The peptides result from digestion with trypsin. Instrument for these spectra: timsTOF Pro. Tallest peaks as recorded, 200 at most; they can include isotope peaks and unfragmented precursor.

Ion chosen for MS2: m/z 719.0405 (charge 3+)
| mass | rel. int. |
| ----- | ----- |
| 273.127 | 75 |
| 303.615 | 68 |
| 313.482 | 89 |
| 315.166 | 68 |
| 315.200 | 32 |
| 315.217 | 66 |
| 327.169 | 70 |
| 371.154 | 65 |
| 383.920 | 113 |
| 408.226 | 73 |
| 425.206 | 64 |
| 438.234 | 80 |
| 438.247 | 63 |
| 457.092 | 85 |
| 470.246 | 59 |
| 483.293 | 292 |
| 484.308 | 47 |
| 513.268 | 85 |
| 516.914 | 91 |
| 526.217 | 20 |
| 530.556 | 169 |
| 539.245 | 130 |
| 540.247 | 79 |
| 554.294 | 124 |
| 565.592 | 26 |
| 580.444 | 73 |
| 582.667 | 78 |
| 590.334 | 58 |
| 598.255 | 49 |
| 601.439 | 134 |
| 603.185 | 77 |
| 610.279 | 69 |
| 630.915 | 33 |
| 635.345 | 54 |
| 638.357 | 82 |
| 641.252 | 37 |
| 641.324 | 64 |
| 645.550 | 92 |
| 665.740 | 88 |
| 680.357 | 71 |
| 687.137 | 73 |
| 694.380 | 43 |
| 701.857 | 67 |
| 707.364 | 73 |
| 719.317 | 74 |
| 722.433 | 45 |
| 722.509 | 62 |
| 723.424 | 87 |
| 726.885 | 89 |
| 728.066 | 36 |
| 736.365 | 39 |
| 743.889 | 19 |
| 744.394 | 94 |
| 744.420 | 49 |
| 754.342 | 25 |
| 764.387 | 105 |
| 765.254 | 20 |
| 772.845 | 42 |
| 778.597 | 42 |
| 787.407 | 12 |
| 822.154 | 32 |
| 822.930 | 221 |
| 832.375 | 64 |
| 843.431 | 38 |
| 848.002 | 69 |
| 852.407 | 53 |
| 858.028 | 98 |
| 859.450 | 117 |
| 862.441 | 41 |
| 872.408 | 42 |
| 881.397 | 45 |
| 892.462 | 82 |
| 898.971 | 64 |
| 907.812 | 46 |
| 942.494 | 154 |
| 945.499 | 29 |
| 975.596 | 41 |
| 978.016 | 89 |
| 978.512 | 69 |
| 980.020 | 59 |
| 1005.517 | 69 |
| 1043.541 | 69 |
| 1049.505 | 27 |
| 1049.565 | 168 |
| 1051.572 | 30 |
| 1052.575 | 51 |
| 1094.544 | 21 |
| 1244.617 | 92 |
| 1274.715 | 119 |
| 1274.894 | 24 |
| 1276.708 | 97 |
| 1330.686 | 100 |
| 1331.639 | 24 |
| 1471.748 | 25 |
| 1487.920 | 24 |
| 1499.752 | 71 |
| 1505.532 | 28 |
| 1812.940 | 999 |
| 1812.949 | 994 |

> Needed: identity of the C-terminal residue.
Lysine (K).

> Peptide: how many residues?
Number of residues: 23.

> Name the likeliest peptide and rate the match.
AEAAPAASPDPKPTEPAAPAPAK, 0.99

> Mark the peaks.
y3+	315.200
y5+	483.293
y8+	722.433
y11+	1049.565
y13+	1274.715
y15++	743.889
y16++	787.407
y17++	822.930
y19+	1812.949
y20++	942.494
y21++	978.016
b10+	881.397
internal ASPD	371.154
internal PAAPA	408.226
internal PTEP	425.206
internal PDPK	438.234
internal PAASPD	539.245
internal PAASPD 13C	540.247
y21++ 13C	978.512